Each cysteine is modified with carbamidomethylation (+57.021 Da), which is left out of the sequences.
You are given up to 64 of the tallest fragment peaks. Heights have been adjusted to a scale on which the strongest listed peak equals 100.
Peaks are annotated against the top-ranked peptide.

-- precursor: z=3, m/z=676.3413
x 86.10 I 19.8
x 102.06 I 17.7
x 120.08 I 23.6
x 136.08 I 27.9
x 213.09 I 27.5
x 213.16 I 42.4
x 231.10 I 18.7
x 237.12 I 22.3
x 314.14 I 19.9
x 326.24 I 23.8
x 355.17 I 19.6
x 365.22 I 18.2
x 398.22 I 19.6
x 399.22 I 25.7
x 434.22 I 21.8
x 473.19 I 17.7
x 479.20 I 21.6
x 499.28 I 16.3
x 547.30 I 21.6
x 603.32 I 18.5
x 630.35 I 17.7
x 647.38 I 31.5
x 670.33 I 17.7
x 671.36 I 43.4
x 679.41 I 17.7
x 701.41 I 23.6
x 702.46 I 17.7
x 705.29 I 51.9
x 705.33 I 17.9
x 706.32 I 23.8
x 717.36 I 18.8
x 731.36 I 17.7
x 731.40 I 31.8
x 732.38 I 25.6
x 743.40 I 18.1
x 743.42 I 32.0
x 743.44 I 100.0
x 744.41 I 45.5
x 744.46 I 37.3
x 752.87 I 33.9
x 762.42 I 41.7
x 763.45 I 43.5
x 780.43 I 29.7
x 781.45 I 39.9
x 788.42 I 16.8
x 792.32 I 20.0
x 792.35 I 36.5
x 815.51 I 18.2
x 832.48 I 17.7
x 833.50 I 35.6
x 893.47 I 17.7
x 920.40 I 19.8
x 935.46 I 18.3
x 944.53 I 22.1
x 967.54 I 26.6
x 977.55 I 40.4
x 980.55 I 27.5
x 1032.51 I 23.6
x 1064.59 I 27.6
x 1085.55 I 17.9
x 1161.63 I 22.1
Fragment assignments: Imm-L/I 86.10, b(2)+ 213.16, y(4)-H2O++ 231.10, b(3)+ 326.24, y(4)+ 479.20, parent-H2O+++ 670.33, y(6)+ 705.29, y(7)+ 792.32
Top candidate: LVLVLPDVEEQSPESCGR 90%
Modifications: only the fixed ones
Formula: C86H143N23O31S
Monoisotopic mass: 2026.0041 Da
Precursor mass error: -1.0 ppm
Intensity explained: 13%
Bonds covered: 5 of 17
Protein match: Germinal-center associated nuclear protein (MCM3AP, O60318)
Measured neutral mass: 2026.002 Da

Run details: Source organism: Homo sapiens. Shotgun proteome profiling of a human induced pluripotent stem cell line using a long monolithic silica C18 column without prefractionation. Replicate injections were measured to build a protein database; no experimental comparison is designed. Tryptic peptides from 4 µg cell lysate, injected onto 2 m monolithic silica C18 capillary column (100 µm i.d.), 8 h gradient at 500 nL/min, TripleTOF 5600. Sample conditions: material: induced pluripotent stem cells; strain: 32R1-P32. Protein digestion was performed with trypsin. MS/MS acquired on TripleTOF 5600.